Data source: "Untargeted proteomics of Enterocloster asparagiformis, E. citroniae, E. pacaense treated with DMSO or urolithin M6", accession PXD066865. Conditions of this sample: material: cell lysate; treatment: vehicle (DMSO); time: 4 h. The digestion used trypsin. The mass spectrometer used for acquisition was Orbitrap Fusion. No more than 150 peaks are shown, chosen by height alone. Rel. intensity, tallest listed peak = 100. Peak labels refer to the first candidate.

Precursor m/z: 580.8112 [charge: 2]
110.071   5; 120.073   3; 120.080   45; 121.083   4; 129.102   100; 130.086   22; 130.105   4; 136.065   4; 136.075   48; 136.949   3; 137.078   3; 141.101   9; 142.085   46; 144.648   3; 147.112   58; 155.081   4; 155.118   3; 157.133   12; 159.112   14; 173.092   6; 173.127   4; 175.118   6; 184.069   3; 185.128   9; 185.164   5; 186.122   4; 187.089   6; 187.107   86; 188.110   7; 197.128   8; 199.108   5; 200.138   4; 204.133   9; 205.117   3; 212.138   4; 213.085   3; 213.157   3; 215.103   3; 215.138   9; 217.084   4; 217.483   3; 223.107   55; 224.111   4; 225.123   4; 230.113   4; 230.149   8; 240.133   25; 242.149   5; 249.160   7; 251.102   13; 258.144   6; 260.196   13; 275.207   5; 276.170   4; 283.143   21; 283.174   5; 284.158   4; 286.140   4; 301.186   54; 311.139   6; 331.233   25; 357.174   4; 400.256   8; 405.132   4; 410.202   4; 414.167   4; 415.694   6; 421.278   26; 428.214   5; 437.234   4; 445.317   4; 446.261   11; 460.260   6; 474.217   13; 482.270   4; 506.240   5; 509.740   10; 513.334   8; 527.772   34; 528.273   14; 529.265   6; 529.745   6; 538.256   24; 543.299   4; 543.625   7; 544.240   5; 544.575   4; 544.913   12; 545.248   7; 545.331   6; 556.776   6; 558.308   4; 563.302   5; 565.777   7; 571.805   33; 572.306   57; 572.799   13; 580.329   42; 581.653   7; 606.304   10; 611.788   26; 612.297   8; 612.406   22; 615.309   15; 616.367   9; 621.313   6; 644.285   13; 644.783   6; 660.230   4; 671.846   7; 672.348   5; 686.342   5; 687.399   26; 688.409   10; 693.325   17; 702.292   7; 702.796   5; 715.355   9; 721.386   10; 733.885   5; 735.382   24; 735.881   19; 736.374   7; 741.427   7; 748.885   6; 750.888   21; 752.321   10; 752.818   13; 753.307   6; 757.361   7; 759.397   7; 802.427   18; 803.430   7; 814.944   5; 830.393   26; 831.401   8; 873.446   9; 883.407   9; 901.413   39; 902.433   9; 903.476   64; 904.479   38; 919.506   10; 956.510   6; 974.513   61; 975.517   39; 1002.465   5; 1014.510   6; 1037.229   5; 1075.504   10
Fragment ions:
- y1 +K, 147.112
- y2 +I, 260.196
- y3 +A, 331.233
- y4 +D, 446.261
- y5 +V, 545.331
- y6 +A, 616.367
- y7 +A, 687.399
- y8 +D, 802.427
- y9 +T, 903.476
- y10 +A, 974.513
- b2 +K[+58.0055]A, 258.144
- b4 +TD, 474.217
- b5 +A, 545.248
- b7 +AV, 715.355
- b8 +D, 830.393
- b8^2+, 415.694
- b9 +A, 901.413
- b10 +I, 1014.510
- y1-18, 129.102
- y1-17, 130.086
- y10-18, 956.510
- b2-18, 240.133
- b9-18, 883.407
- a1, 159.112
- a2, 230.149
- parent-18^2+, 571.805
- parent-17^2+, 572.306
- internal-AAV, 242.149
- internal-AVD, 286.140
- internal-DAAV, 357.174
- y1-18 13C, 130.105
- y7 13C, 688.409
- y8 13C, 803.430
- b8 13C, 831.401
- y9 13C, 904.479
- y10 13C, 975.517
First choice: K[+58.0055]ATDAAVDAIK
Match probability: 75%